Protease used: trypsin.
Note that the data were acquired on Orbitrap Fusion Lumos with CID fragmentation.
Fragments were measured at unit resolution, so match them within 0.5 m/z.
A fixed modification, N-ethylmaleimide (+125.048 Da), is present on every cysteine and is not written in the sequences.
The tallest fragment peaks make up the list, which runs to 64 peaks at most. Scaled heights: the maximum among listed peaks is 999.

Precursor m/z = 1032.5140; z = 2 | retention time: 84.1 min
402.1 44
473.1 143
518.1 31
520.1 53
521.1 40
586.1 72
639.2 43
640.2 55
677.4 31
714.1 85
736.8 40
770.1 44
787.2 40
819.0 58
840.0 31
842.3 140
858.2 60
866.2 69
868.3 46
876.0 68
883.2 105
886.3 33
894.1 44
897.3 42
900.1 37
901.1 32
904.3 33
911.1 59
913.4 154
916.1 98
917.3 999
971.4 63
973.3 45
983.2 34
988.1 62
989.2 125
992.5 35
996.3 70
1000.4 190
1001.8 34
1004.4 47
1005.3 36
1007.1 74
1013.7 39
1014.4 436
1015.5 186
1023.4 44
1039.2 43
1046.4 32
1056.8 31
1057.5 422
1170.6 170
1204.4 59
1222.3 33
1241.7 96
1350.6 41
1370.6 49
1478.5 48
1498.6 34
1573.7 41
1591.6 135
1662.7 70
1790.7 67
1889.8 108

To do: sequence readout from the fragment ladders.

The precursor ion (m/z 1032.5140, charge 2+) has a neutral mass of 2063.013 Da.

The y ions, taken from the C-terminus, build up from water plus a proton (19.018):
y 402.1: +383.1 = residues left unassigned
y 473.1: +71.0 = A
y 586.1: +113.0 = L/I
y 714.1: +128.0 = K/Q
y 842.3: +128.2 = K/Q
y 913.4: +71.1 = A
y 1000.4: +87.0 = S
y 1057.5: +57.1 = G
y 1170.6: +113.1 = L/I
y 1241.7: +71.1 = A
y 1370.6: +128.9 = E
y 1498.6: +128.0 = K/Q
MH+ minus the last y ion: 565.4 = residues left unassigned

b series | from N-terminus | start H+ (1.007):
b 894.1: +893.1 = residues left unassigned
b 1007.1: +113.0 = L/I
b 1222.3: +215.2 = a gap that fits K/Q + S, or N + T (order open)
b 1350.6: +128.3 = K/Q
b 1478.5: +127.9 = K/Q
b 1591.6: +113.1 = L/I
b 1662.7: +71.1 = A
b 1790.7: +128.0 = K/Q
b 1889.8: +99.1 = V
From the final b ion to the whole peptide (MH+ minus water): 156.2 = R

Putting the steps together: [gap 565.4](K/Q)EALGSA(K/Q)(K/Q)LA(K/Q)VR. This is not a full sequence. L stands for leucine or isoleucine, which have the same mass.

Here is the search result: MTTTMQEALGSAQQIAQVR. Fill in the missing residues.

- MTTTM: calculated 565.224, observed 565.4
Total: 2063.014 Da calculated, 2063.013 Da from the precursor.

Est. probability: 99%
Ions assigned: y3 (402.1) | y4 (473.1) | y5 (586.1) | y6 (714.1) | y7 (842.3) | a8 (866.2) | b8 (894.1) | y8 (913.4) | y17^2+ (916.1) | b9-18 (989.2) | y9 (1000.4) | b9 (1007.1) | prec-18^2+ (1023.4) | b10-18 (1046.4) | y10 (1057.5) | y11 (1170.6) | b12-18 (1204.4) | b12 (1222.3) | y12 (1241.7) | b13 (1350.6) | y13 (1370.6) | b14 (1478.5) | y14 (1498.6) | b15-18 (1573.7) | b15 (1591.6) | b16 (1662.7) | b17 (1790.7) | b18 (1889.8)